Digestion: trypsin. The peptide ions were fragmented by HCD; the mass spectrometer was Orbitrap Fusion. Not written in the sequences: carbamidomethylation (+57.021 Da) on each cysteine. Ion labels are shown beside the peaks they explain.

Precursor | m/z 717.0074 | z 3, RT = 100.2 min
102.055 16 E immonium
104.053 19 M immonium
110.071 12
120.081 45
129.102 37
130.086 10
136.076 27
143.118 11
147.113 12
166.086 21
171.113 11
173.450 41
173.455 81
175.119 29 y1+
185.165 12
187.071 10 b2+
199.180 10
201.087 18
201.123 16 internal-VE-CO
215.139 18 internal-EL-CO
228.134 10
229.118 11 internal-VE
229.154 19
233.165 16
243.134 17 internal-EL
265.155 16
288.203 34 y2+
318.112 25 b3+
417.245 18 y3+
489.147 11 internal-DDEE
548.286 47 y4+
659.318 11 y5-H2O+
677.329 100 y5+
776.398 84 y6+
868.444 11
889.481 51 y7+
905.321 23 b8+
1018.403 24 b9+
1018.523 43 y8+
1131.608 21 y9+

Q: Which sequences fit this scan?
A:
1. ADMVDDEELLELVEMEIR (0.99)

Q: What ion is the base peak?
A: m/z 677.329 is due to y5+, that is, the last 5 residues (EMEIR), charge 1+.

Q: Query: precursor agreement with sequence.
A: With a calculated m/z of 717.0062, the error comes to +1.7 ppm.

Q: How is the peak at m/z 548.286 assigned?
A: The identity of the m/z 548.286 peak is y4+: the last 4 residues (MEIR), charge 1+.

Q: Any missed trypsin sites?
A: Missed cleavages: none.